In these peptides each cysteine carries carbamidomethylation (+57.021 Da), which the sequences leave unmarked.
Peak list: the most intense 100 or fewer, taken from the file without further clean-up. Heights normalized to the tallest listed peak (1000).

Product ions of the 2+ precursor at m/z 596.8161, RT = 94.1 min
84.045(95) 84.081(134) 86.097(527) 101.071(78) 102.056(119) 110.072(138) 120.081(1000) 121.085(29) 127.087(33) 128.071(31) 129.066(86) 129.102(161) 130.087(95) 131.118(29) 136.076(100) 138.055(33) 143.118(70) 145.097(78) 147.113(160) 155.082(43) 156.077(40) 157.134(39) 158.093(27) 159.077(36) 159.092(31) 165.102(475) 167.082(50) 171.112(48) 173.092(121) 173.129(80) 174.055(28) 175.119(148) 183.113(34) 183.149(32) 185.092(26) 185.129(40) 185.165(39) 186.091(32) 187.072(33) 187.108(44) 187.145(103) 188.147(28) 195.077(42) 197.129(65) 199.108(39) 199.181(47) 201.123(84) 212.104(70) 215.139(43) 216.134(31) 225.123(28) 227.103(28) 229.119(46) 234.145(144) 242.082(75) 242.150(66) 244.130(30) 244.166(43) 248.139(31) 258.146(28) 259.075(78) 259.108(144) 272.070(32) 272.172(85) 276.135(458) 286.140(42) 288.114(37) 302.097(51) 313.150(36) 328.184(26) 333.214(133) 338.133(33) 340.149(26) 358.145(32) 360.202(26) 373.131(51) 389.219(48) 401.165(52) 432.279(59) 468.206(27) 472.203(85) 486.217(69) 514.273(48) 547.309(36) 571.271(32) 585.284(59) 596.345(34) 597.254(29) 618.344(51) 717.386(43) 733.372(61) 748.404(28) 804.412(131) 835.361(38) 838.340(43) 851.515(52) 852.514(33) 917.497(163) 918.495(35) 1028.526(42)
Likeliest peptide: FQLAN(deam)ADVVSK
ID confidence: secure
Theoretical neutral mass: 1191.6136 Da
Bonds covered: 9 of 10
From protein: ATP synthase-coupling factor 6, mitochondrial (atp-4, O16517)
Observed mass: 1191.618 Da
Order taken from the database: F1-Q2
Fragment assignments: 147.113 is y1, 234.145 is y2, 333.214 is y3, 432.279 is y4, 547.309 is y5, 618.344 is y6, 733.372 is y7, 804.412 is y8, 917.497 is y9, 276.135 is b2, 389.219 is b3, 129.102 is y1-H2O, 130.087 is y1-NH3, 216.134 is y2-H2O, 1028.526 is y10-NH3, 514.273 is y10-H2O^2, 259.108 is b2-NH3, 248.139 is a2, 157.134 is internal-LA-CO, 159.077 is internal-AN(deam)-CO, 185.129 is internal-LA, 187.072 is internal-AN(deam), 187.108 is internal-VS, 242.150 is internal-QL, 286.140 is internal-ADV, 302.097 is internal-N(deam)AD, 401.165 is internal-N(deam)ADV, 84.045 is immonium Q-NH3, 84.081 is immonium K-NH3, 86.097 is immonium L/I, 101.071 is immonium Q, 120.081 is immonium F, 121.085 is immonium F isotope, 918.495 is y9 isotope

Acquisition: Organisms in this study: Caenorhabditis elegans and Homo sapiens. Proteins were cut into peptides with trypsin. Measured on Q Exactive HF (HCD).